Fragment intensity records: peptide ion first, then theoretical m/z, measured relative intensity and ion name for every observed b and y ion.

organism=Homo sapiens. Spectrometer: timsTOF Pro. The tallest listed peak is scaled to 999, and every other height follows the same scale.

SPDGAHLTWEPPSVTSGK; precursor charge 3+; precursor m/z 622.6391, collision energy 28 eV
(338.187, 41) y7++
(386.714, 921) y8++
(392.214, 171) y4
(483.227, 487) b9++
(491.282, 111) y5
(547.749, 279) b10++
(565.237, 271) b6
(578.314, 412) y6
(596.275, 360) b11++
(675.367, 999) y7
(678.321, 33) b7
(719.870, 241) y13++
(772.420, 720) y8
(779.368, 342) b8
(841.413, 349) y16++
(889.939, 108) y17++
(901.463, 286) y9
(965.448, 260) b9
(1087.542, 74) y10
(1094.490, 212) b10

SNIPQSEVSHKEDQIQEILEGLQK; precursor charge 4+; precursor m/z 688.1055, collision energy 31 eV
(275.171, 596) y2
(315.166, 568) b3
(412.219, 798) b4
(445.277, 559) y4
(529.298, 678) y9++
(574.320, 669) y5
(627.310, 559) b6
(687.404, 935) y6
(726.342, 578) b13++
(756.352, 82) b7
(790.371, 742) b14++
(800.488, 376) y7
(846.913, 760) b15++
(910.942, 999) b16++
(929.530, 697) y8
(975.464, 568) b17++
(997.531, 724) y17++
(1032.006, 394) b18++
(1057.589, 586) y9
(1105.569, 578) y19++

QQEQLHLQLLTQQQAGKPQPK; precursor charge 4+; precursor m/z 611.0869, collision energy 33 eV
(244.166, 608) y2
(439.230, 307) b7++
(469.277, 705) y4
(597.372, 517) y5
(605.831, 999) y11++
(627.310, 300) b5
(654.393, 412) y6
(662.373, 140) y12++
(725.430, 468) y7
(730.896, 496) b12++
(877.453, 300) b7
(908.015, 552) y16++
(981.548, 419) y9

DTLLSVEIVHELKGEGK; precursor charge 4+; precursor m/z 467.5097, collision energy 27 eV
(390.198, 645) y4
(449.243, 999) y8++
(518.293, 983) y5
(619.841, 661) y11++
(631.377, 511) y6
(669.375, 692) y12++
(712.891, 669) y13++
(760.420, 189) y7
(769.433, 346) y14++
(832.449, 244) b15++
(897.479, 535) y8
(1109.631, 142) y10

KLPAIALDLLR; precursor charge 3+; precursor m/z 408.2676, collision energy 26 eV
(315.203, 365) y5++
(401.287, 296) y3
(407.263, 710) y7++
(410.276, 241) b4
(516.314, 944) y4
(523.360, 496) b5
(594.397, 358) b6
(629.398, 999) y5
(700.435, 448) y6

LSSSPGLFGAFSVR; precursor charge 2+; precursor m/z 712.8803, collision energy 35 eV
(201.123, 342) b2
(288.155, 551) b3
(361.219, 266) y3
(375.187, 239) b4
(472.240, 282) b5
(508.288, 438) y4
(529.262, 216) b6
(579.325, 239) y5
(636.346, 644) y6
(642.346, 352) b7
(783.415, 806) y7
(789.414, 315) b8
(896.499, 272) y8
(917.473, 219) b10
(953.520, 853) y9
(1050.573, 999) y10
(1137.605, 216) y11
(1224.637, 199) y12
(1311.669, 63) y13

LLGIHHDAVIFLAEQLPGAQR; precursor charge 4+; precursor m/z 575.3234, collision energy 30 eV
(429.235, 700) b8++
(431.236, 732) y4
(478.769, 999) b9++
(528.289, 684) y5
(535.311, 747) b10++
(608.846, 684) b11++
(641.373, 338) y6
(665.388, 425) b12++
(700.906, 621) b13++
(829.457, 535) b15++
(857.463, 236) b8
(956.531, 307) b9
(1069.615, 385) b10
(1216.684, 566) b11

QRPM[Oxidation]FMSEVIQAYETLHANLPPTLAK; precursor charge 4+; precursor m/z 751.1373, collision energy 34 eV
(285.167, 652) b2
(512.223, 850) b8++
(529.255, 418) b4
(529.334, 999) y5
(531.309, 588) y10++
(561.757, 765) b9++
(587.851, 71) y11++
(626.387, 645) y6
(638.375, 864) y12++
(676.324, 510) b5
(717.847, 567) b12++
(739.471, 411) y7
(784.428, 858) y14++
(799.379, 567) b13++
(807.364, 786) b6
(819.946, 744) y15++
(853.514, 411) y8
(883.975, 800) y16++
(894.396, 581) b7
(924.551, 468) y9
(940.517, 581) y17++
(990.052, 858) y18++
(1023.439, 482) b8
(1098.089, 921) y20++
(1122.507, 489) b9
(1132.035, 446) b19++
(1237.143, 567) y22++
(1275.742, 283) y12

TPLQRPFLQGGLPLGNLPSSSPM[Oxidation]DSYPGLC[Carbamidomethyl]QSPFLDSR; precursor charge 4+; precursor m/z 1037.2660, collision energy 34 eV
(262.151, 269) y2
(367.695, 380) y6++
(377.178, 229) y3
(411.211, 256) y7++
(475.241, 344) y8++
(490.262, 141) y4
(541.311, 357) b9++
(555.256, 337) y9++
(596.352, 190) b5
(598.333, 256) b11++
(611.798, 259) y10++
(637.330, 144) y5
(654.875, 593) b12++
(688.835, 999) y12++
(734.383, 236) y6
(759.943, 321) b14++
(788.454, 252) b15++
(813.883, 210) y14++
(821.415, 190) y7
(845.475, 321) b16++
(902.017, 364) b17++
(949.474, 242) y8
(953.557, 180) b8
(993.440, 279) y17++
(994.060, 279) b19++
(1036.956, 504) y18++
(1037.576, 210) b20++
(1081.092, 455) b21++
(1081.615, 324) b9
(1109.504, 272) y9
(1138.637, 144) b10
(1172.515, 305) y21++
(1195.658, 147) b11
(1229.057, 256) y22++
(1279.610, 29) y11
(1304.165, 164) b25++
(1376.663, 62) y12
(1385.697, 29) b26++

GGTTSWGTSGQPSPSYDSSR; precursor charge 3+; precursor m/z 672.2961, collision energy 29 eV
(404.178, 259) b5
(406.183, 390) y7++
(464.210, 244) y4
(498.225, 292) y9++
(562.254, 113) y10++
(590.257, 474) b6
(627.273, 281) y5
(634.281, 255) y12++
(647.278, 237) b7
(684.805, 339) y13++
(713.316, 262) y14++
(714.305, 569) y6
(811.358, 999) y7
(835.358, 295) b9
(849.871, 175) y16++
(892.380, 277) b10
(898.390, 259) y8
(995.443, 175) y9
(1020.438, 164) b11
(1204.523, 40) b13